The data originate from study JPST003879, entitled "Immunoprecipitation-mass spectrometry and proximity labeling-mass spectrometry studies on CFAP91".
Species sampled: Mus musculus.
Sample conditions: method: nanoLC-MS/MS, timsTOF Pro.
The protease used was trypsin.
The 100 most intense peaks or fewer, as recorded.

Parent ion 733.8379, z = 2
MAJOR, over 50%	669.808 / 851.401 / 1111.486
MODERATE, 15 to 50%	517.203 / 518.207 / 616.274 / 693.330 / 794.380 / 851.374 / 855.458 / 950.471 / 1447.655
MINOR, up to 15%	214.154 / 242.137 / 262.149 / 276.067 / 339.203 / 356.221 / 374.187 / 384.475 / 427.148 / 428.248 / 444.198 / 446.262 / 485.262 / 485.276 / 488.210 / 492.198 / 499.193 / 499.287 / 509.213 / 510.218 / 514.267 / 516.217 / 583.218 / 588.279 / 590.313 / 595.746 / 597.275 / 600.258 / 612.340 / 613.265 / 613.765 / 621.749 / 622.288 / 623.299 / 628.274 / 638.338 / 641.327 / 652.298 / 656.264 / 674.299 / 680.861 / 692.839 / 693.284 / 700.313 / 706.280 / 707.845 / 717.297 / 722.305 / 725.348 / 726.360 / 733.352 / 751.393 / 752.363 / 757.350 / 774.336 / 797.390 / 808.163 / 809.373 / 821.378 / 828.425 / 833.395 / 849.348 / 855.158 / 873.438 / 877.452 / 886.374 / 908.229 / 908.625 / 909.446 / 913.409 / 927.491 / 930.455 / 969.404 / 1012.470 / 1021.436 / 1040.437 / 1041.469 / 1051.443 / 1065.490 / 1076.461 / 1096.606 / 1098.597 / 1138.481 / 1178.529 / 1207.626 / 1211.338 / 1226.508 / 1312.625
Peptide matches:
  [+57.0215]-ALC[+57.0215]DVGTAISC[+57.0215]SR (85%)
  other (15%)
Elemental formula: C57H99N19O22S2
Mass error: -2.8 ppm
Matched intensity: 36%
From protein: Vitamin K epoxide reductase complex subunit 1 (Vkorc1, Q9CRC0)
Location: 41-53
Stretches of unproven order: S10-C11, S12-R13
Peak labels:
851.401 → y8
669.808 → y12 2+
950.471 → y9
616.274 → b5
517.203 → b4
794.380 → y7
693.330 → y6
1065.490 → y10
509.213 → y4
588.279 → a5
214.154 → a2
499.193 → b4-H2O
613.265 → y11 2+
613.765 → y11 2+ 13C
374.187 → a3
622.288 → y5
774.336 → b7
833.395 → y8-H2O
262.149 → y2